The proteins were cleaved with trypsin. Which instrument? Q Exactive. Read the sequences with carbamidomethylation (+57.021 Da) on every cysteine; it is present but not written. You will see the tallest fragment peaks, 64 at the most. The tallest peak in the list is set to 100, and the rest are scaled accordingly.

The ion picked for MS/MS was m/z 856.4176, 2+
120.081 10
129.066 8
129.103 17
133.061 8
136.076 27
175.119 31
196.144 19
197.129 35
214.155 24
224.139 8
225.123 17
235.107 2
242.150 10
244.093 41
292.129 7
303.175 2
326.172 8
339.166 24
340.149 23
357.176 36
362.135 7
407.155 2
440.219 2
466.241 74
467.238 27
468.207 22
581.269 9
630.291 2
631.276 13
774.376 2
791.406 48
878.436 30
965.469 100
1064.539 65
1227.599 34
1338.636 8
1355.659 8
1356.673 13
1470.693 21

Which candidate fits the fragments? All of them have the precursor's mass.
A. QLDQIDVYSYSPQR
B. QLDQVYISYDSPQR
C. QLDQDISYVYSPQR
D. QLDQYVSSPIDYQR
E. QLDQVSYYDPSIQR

Option D: QLDQYVSSPIDYQR. Ion matches (b and y): 7 for A, 8 for B, 7 for C, 13 for D and 8 for E.

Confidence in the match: secure
Matched peaks: 136.076 (immonium Y), 175.119 (y1), 214.155 (a2), 224.139 (b2-H2O), 225.123 (b2-NH3), 242.150 (b2), 244.093 (internal-DQ), 292.129 (internal-QY), 303.175 (y2), 326.172 (internal-PID), 339.166 (b3-H2O), 340.149 (b3-NH3), 357.176 (b3), 407.155 (internal-DQY), 466.241 (y3), 468.207 (b4-NH3), 581.269 (y4), 630.291 (b5-H2O), 631.276 (b5-NH3), 774.376 (y6-NH3), 791.406 (y6), 878.436 (y7), 965.469 (y8), 1064.539 (y9), 1227.599 (y10), 1338.636 (y11-NH3), 1355.659 (y11), 1356.673 (y11 isotope), 1470.693 (y12)